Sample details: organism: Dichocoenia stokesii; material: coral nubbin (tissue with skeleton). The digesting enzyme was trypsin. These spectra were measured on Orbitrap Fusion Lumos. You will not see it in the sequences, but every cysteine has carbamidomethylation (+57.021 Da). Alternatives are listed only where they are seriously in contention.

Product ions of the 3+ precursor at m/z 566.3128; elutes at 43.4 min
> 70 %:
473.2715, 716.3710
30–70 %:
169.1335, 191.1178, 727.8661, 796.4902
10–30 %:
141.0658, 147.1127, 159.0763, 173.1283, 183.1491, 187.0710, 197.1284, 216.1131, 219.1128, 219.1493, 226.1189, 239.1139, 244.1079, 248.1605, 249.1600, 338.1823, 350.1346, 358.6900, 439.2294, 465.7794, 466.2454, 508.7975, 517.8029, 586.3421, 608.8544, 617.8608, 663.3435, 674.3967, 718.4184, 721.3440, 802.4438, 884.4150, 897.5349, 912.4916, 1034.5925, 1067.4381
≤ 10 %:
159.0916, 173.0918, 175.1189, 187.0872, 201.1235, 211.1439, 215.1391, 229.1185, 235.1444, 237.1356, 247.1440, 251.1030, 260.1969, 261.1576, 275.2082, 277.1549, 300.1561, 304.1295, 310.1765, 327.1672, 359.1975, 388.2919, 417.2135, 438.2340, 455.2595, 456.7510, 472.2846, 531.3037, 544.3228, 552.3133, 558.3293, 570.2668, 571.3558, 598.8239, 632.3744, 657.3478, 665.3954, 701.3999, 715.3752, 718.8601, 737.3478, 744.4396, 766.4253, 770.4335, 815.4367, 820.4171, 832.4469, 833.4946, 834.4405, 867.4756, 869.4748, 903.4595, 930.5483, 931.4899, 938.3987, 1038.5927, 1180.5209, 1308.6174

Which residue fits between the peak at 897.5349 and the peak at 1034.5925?
The spacing of 137.0576 matches histidine (H), whose residue mass is 137.0589.

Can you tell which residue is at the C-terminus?
The residue is lysine (K).

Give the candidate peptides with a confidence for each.
ADYITVHTPLIPQTK
Est. probability: 99%

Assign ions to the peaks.
y1 (147.1127) | y2 (248.1605) | y4 (473.2715) | y7 (796.4902) | y8 (897.5349) | y9 (1034.5925) | y9^2 (517.8029) | y11^2 (617.8608) | y12^2 (674.3967) | b2 (187.0710) | b3 (350.1346) | y4-H2O (455.2595) | y9-H2O^2 (508.7975) | y10-H2O^2 (558.3293) | y11-H2O^2 (608.8544) | y12-H2O^2 (665.3954) | a2 (159.0763) | int(PQT) (327.1672) | int(TVH) (338.1823) | int(TVHT) (439.2294)

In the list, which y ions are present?
y1, y2, y4, y7, y8, y9, y11 and y12.